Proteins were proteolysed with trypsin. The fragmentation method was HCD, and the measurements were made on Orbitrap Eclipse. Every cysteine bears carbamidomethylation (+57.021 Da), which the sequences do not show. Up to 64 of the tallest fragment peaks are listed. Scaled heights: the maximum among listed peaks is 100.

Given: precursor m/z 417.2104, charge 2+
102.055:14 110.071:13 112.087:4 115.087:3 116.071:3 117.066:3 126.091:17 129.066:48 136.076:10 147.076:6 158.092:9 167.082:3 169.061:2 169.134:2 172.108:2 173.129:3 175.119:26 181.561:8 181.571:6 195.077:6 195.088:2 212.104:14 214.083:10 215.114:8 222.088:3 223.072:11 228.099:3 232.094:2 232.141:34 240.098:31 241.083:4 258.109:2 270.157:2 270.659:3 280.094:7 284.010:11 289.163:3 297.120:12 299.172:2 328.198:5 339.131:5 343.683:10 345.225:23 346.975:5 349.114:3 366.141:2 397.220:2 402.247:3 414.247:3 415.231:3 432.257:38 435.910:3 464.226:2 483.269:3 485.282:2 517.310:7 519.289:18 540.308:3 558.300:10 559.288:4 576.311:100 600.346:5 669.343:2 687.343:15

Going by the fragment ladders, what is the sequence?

Precursor neutral mass is 832.406 Da (m/z 417.2104, charge state 2+).

y ions, from the C-terminus, starting at water plus a proton (19.018):
y1 175.119: +156.101 = R
y2 232.141: +57.022 = G
y3 345.225: +113.084 = L/I
y4 432.257: +87.032 = S
y5 519.289: +87.032 = S
y6 576.311: +57.022 = G
What remains between the final y ion and the whole peptide (MH+)? 257.10 = maybe A + W, or C(+57.02) + P, or E + Q; order not shown

Together the steps give (257.10 Da)GSSLGR, with each open stretch written as its mass. I and L are not distinguished.

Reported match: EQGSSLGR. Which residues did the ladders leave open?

257.10 = EQ (calculated 257.101)
Its calculated mass is 832.404 Da, and the precursor gives 832.406.

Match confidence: almost certain, 99%
Fragment assignments:
| m/z | ion |
|---|---|
| 102.06 | a1 |
| 112.09 | immonium R-NH3 |
| 158.09 | y1-NH3 |
| 175.12 | y1 |
| 214.08 | int(GSS-H2O) |
| 215.11 | y2-NH3 |
| 232.09 | int(GSS) |
| 232.14 | y2 |
| 240.10 | b2-H2O |
| 241.08 | b2-NH3 |
| 258.11 | b2 |
| 297.12 | b3-H2O |
| 328.20 | y3-NH3 |
| 343.68 | y7-H2O 2+ |
| 345.23 | y3 |
| 414.25 | y4-H2O |
| 415.23 | y4-NH3 |
| 432.26 | y4 |
| 519.29 | y5 |
| 558.30 | y6-H2O |
| 559.29 | y6-NH3 |
| 576.31 | y6 |
| 687.34 | y7-NH3 |